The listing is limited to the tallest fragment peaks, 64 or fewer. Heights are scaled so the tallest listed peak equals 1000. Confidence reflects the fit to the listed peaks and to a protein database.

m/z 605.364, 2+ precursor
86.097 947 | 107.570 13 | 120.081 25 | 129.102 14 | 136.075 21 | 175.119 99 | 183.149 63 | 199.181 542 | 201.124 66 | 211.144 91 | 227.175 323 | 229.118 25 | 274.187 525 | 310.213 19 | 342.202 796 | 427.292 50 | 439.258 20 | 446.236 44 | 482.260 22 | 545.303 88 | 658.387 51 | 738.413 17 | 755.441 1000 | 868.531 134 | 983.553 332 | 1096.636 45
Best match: LLDLPLVGDVR [0.85]; alternatively LLDLPIVGDVR [0.10]
Mods: none | Bond coverage: 9 of 10 | Measured neutral mass: 1208.713 Da
Fragment matches, taking the likeliest candidate: [(86.097, "imm. L/I"), (175.119, "y1"), (183.149, "internal-LP-28"), (199.181, "a2"), (201.124, "internal-LD-28"), (211.144, "internal-LP"), (227.175, "b2"), (229.118, "internal-LD"), (274.187, "y2"), (310.213, "internal-PLV"), (342.202, "b3"), (439.258, "internal-LDLP"), (446.236, "y4"), (482.260, "internal-PLVGD"), (545.303, "y5"), (658.387, "y6"), (738.413, "y7-17"), (755.441, "y7"), (868.531, "y8"), (983.553, "y9"), (1096.636, "y10")]

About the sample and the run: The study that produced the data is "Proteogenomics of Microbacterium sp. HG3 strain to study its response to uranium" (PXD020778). The sample derives from Microbacterium sp. Conditions of this sample: strain: HG3. Digestion enzyme: trypsin. Instrument for these spectra: Q Exactive HF.